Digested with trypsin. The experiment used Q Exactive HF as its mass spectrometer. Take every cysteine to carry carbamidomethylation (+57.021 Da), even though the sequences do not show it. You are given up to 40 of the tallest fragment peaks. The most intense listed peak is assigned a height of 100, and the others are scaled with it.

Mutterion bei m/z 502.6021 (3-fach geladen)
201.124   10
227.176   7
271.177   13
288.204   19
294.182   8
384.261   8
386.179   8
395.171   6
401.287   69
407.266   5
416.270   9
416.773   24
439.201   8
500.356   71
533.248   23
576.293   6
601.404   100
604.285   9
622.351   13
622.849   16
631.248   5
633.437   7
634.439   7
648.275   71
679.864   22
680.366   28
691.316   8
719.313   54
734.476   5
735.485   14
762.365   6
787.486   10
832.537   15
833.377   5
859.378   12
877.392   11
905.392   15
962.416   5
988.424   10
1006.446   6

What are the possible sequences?
DNRFDAWTVLIR [0.99]

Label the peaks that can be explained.
int TV 201.12; int LI 227.18; y2-NH3 271.18; y2 288.20; y3-NH3 384.26; b3 386.18; y3 401.29; y4 500.36; b4 533.25; y5 601.40; b5-NH3 631.25; b5 648.28; a6 691.32; b6 719.31; y6 787.49; a7 877.39; b7 905.39; b8-H2O 988.42; b8 1006.45

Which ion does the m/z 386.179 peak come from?
m/z 386.179 corresponds to b3, i.e. the first 3 residues (DNR), charge 1+.